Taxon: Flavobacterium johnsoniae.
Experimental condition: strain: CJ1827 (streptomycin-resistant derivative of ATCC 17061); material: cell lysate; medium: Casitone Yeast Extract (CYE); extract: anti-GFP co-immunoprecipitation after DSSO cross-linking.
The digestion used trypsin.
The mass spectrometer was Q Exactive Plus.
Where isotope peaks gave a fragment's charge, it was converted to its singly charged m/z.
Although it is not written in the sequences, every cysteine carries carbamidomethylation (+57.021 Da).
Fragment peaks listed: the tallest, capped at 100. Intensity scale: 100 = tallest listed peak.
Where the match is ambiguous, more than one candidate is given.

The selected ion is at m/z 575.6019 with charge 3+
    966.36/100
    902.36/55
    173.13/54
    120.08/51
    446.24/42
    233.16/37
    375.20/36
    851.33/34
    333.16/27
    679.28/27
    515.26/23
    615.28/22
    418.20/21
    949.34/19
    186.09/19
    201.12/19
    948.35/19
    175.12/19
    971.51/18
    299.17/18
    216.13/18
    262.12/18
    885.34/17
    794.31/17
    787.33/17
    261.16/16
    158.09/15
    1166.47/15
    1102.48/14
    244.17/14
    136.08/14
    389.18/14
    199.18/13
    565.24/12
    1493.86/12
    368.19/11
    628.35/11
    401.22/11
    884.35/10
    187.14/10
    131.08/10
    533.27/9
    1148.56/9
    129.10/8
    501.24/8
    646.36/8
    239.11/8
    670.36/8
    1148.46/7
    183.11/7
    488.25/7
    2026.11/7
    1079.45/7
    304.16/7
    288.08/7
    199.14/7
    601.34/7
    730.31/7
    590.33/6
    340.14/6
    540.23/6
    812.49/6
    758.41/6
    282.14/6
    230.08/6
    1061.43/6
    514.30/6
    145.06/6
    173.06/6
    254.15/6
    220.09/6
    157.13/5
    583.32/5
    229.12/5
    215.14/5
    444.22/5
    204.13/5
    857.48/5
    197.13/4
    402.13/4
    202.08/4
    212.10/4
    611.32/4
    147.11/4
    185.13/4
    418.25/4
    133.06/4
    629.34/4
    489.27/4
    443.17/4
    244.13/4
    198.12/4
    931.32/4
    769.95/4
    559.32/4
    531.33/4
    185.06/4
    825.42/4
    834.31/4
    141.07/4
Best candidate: IFNAISLN[Deamidated]GDNM[Oxidation]NER
Reliability: near certain, 99%
Precursor mass error: +0.2 ppm
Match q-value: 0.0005
From protein: Conserved repeat domain protein (Fjoh_3952, A5FCV7)
Protein positions: 3095-3109
Taxon: Flavobacterium johnsoniae
Peaks accounted for:
120.08  imm F
145.06  int N[Deamidated]G-28
157.13  int AI-28
158.09  y1-17
173.06  int N[Deamidated]G
173.13  int IS-28
175.12  y1
183.11  int IS-18
185.13  int AI
186.09  int NA
201.12  int IS
202.08  int DN-28
229.12  int LN[Deamidated]
230.08  int DN
233.16  a2
261.16  b2
262.12  int FN
288.08  int N[Deamidated]GD
299.17  int NAI
304.16  y2
333.16  int FNA
340.14  y5(2+)
375.20  b3
402.13  int N[Deamidated]GDN
418.20  y3
446.24  b4
501.24  y4-64
531.33  a5
540.23  y9(2+)
559.32  b5
565.24  y4
615.28  y5-64
628.35  b6-18
646.36  b6
679.28  y5
730.31  y6-64
787.33  y7-64
794.31  y6
834.31  y7-17
851.33  y7
902.36  y8-64
948.35  y8-18
949.34  y8-17
966.36  y8
1061.43  y9-18
1079.45  y9
1102.48  y10-64
1148.46  y10-18
1166.47  y10